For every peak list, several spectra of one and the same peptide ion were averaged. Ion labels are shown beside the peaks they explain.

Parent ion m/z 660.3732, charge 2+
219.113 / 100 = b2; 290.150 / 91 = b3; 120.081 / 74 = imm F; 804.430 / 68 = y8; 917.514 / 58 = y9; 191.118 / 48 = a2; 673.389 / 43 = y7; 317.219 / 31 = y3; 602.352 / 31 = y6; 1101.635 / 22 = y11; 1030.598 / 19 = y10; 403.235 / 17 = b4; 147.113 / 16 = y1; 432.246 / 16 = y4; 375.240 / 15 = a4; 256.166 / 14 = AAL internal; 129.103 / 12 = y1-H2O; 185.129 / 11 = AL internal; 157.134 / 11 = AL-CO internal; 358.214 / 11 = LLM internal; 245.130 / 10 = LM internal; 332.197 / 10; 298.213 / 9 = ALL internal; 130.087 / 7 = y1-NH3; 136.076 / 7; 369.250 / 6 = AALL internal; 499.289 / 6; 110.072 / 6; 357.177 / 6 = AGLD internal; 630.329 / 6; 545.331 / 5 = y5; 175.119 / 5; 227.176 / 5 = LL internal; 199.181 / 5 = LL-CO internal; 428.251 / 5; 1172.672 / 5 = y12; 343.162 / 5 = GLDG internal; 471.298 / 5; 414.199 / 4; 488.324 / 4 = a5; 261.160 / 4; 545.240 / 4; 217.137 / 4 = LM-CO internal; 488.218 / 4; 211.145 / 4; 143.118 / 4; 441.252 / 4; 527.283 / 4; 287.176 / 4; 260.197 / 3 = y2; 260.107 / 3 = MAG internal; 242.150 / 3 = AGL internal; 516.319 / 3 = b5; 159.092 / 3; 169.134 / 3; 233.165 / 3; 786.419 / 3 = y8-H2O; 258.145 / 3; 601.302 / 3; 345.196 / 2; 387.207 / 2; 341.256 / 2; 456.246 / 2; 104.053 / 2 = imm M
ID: FAALLMAGLDGIK
Posterior probability: 0.99
Other possibilities: n/a
Theoretical neutral mass: 1318.7319 Da | Matched intensity: 88% | Bond coverage: 12 of 12 | Protein: Glutamine synthetase (glnA, P0A9C5) | Location: 372-384 | Organism: Escherichia coli | Order not fixed by the main ion series: none

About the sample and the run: Species: Escherichia coli. The peptide ions were fragmented by HCD.